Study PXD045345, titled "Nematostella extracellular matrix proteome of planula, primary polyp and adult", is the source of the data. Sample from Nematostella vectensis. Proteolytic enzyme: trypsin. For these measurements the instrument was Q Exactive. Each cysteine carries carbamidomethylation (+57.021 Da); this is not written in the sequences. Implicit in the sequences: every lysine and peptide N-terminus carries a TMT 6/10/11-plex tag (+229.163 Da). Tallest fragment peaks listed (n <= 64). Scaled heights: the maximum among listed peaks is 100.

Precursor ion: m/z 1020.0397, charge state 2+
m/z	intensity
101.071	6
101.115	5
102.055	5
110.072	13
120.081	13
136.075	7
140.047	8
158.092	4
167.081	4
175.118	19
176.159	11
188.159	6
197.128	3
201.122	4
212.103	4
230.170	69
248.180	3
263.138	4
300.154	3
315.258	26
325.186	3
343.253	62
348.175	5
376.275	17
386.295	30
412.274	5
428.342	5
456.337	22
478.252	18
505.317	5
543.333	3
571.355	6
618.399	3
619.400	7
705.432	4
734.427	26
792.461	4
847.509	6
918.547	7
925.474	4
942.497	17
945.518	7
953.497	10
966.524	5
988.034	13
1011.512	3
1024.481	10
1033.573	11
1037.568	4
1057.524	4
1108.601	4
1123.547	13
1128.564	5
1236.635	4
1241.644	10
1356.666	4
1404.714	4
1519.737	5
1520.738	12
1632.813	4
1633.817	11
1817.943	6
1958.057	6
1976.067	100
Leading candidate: LIYDLADQGGEM(ox)LSLR
Chance of being right: 99%
Mods: oxidation on M12; Elemental formula: C86[13C]4H148N21[15N]O29S; Precursor error: +2.0 ppm; Intensity explained: 50%; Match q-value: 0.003; Source protein: histidine--tRNA ligase (NEMVEDRAFT_v1g185216, A7S3F9); Organism: Nematostella vectensis; Neutral mass: 2038.065 Da
Labelled peaks:
y1: 175.118
b1: 343.253
b2: 456.337
b3: 619.400
b4: 734.427
b5: 847.509
b6: 918.547
b7: 1033.573
b11: 1404.714
y1-NH3: 158.092
y5-CH4SO: 571.355
y9-CH4SO: 942.497
y10-CH4SO: 1057.524
y11-CH4SO: 1128.564
y12-CH4SO: 1241.644
y13-CH4SO: 1356.666
y14-CH4SO: 1519.737
y15-CH4SO: 1632.813
a1: 315.258
a2: 428.342
prec-CH4SO^2: 988.034
prec-NH3^2: 1011.512
int(DLA): 300.154
immonium Q: 101.071
immonium E: 102.055
immonium Y: 136.075
tag ion: 230.170